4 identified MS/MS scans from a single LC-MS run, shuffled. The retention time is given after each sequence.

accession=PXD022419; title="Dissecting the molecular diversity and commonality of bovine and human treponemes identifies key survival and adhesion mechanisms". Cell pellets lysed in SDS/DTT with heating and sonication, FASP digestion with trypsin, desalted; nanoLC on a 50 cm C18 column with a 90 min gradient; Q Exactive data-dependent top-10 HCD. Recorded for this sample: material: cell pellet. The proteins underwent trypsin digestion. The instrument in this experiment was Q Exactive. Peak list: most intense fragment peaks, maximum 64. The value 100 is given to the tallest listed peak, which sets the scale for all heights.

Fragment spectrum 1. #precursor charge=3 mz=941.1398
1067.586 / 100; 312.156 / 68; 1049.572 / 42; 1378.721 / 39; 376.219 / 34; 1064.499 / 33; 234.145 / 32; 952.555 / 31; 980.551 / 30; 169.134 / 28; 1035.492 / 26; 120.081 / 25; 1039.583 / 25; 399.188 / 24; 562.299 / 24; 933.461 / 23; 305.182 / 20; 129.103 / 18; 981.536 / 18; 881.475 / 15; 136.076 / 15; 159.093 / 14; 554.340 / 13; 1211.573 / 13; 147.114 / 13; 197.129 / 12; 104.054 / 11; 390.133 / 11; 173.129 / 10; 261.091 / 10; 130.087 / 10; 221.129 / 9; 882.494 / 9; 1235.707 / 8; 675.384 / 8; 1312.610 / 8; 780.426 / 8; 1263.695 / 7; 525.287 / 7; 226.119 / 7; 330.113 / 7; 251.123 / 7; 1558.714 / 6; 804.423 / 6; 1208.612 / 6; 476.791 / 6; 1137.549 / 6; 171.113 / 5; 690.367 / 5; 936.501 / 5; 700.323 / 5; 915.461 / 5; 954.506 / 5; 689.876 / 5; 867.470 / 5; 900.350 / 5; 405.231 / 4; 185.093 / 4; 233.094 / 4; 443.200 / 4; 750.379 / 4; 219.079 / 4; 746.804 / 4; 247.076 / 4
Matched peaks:
104.054 Imm-M
120.081 Imm-F
129.103 y1-H2O
130.087 y1-NH3
147.114 y1
159.093 Imm-W
169.134 int(PV-CO)
171.113 b2
185.093 int(SP)
197.129 int(PV)
219.079 int(DM-CO)
233.094 int(MT)
234.145 y2
247.076 int(DM)
261.091 int(ME)
305.182 y3
312.156 int(PVD)
376.219 y4
390.133 int(MEE)
399.188 int(SPVD)
525.287 b10-H2O^2
554.340 b5
562.299 y5
675.384 y6
689.876 b13^2
780.426 b7
804.423 y7
881.475 b8
915.461 y8-H2O
933.461 y8
952.555 a9
980.551 b9
1039.583 a10
1049.572 b10-H2O
1064.499 y9
1067.586 b10
1211.573 y10
1235.707 a12
1263.695 b12
1312.610 y11
1378.721 b13
1558.714 y13
Best candidate: LGVQRPETVSPVDMTFMEELWAASK (confidence 0.99)
RT (min): 76.8

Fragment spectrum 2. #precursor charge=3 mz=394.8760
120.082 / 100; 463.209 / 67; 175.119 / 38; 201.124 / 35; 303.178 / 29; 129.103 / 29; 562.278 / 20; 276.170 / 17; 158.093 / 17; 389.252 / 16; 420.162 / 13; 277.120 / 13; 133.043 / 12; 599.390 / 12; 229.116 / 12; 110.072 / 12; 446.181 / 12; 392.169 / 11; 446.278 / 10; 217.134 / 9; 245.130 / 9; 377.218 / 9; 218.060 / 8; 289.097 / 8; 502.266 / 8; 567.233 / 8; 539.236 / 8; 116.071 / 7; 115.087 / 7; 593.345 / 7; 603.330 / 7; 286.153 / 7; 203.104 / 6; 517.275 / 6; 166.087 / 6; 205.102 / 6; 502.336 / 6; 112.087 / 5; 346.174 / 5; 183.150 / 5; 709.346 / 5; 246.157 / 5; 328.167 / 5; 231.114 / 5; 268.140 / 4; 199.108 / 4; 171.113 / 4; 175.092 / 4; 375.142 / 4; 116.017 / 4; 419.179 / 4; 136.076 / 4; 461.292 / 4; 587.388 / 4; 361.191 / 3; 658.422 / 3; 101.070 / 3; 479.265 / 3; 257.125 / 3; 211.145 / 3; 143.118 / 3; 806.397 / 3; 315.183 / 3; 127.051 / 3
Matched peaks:
112.087 Imm-R-NH3
120.082 Imm-F
133.043 Imm-C(cam)
158.093 y1-NH3
171.113 int(TP-CO)
175.119 y1
199.108 int(TP)
217.134 int(PF-CO)
218.060 int(C(cam)G)
245.130 int(PF)
246.157 y2
276.170 b2
286.153 y3-NH3
289.097 int(C(cam)GA)
303.178 y3
328.167 int(TPF-H2O)
346.174 int(TPF)
377.218 b3
446.181 y4-NH3
463.209 y4
562.278 y5
603.330 b5-H2O
709.346 y6
806.397 y7
Best candidate: FKTPFVC(cam)GAR (confidence 0.99)
RT (min): 36.9

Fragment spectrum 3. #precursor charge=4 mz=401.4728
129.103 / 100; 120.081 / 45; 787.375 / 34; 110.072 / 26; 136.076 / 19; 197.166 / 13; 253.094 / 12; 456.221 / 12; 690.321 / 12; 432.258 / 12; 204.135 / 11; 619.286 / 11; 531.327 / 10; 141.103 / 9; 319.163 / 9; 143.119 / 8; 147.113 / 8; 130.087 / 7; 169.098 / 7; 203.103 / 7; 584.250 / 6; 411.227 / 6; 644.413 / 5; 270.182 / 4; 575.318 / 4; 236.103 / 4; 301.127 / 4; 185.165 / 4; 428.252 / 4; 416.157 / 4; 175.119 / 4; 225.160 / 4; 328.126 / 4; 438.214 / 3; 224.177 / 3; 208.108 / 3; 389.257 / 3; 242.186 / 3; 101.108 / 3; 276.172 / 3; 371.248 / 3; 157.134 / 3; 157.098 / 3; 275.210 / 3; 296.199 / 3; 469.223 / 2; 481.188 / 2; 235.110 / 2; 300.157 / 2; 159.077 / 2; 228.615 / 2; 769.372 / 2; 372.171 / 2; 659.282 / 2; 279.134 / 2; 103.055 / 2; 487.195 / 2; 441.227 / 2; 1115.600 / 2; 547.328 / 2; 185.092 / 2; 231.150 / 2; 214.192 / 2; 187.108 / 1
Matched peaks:
101.108 a1
110.072 Imm-H
120.081 Imm-F
129.103 y1-H2O
130.087 y1-NH3
136.076 Imm-Y
141.103 int(PA-CO)
147.113 y1
169.098 int(PA)
187.108 y2-NH3
204.135 y2
214.192 a2
224.177 b2-H2O
225.160 b2-NH3
228.615 y4^2
235.110 int(AY)
242.186 b2
253.094 int(HD)
276.172 int(FK)
296.199 b3-NH3
300.157 int(IAD)
319.163 y3
372.171 int(AYH)
389.257 int(FKL)
411.227 b4-NH3
416.157 int(YHD)
428.252 b4
438.214 y4-H2O
456.221 y4
469.223 int(PAYH)
487.195 int(AYHD)
547.328 a5
575.318 b5
584.250 int(PAYHD)
619.286 y5
690.321 y6
769.372 y7-H2O
787.375 y7
Best candidate: KIADFKLPAYHDGK (confidence 0.99)
RT (min): 37.9

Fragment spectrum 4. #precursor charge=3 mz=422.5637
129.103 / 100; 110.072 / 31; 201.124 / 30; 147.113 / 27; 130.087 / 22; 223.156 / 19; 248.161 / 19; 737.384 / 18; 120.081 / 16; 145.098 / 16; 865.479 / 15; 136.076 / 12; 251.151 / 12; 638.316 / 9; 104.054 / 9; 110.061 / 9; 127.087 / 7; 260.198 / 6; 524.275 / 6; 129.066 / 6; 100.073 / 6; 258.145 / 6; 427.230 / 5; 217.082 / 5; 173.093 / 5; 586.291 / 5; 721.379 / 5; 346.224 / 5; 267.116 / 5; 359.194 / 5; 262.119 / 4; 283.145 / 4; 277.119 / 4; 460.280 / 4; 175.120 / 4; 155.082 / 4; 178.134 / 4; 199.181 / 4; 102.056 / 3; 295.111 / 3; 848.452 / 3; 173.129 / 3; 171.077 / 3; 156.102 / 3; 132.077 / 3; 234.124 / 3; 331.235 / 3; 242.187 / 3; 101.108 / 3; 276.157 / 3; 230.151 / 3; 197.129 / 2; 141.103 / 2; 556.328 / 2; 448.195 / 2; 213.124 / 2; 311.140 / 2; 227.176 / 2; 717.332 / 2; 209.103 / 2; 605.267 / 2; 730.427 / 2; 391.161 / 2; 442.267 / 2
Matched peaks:
101.108 Imm-K
102.056 Imm-E
120.081 Imm-F
129.103 y1-H2O
130.087 y1-NH3
145.098 a2
147.113 y1
155.082 b2-H2O
173.093 b2
230.151 y2-H2O
248.161 y2
359.194 y3-H2O
391.161 int(NFE)
524.275 y4
638.316 y5
737.384 y6
848.452 y7-NH3
865.479 y7
Best candidate: ATDIKVNFETK (confidence 0.99)
RT (min): 33.8